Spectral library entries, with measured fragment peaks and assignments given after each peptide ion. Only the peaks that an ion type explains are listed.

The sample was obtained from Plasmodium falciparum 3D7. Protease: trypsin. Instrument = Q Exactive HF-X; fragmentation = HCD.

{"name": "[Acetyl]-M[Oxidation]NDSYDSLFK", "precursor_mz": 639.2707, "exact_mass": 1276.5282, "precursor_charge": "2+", "mz": [120.081, 129.103, 136.076, 147.113, 190.054, 294.182, 407.266, 494.299, 772.386, 859.416, 974.443, 1088.492], "intensity": [100, 69, 62, 23, 79, 19, 5, 8, 7, 11, 4, 18], "label": ["imm(F)", "y1-H2O", "imm(Y)", "y1", "b1", "y2", "y3", "y4", "y6", "y7", "y8", "y9"]}
P(correct): 98%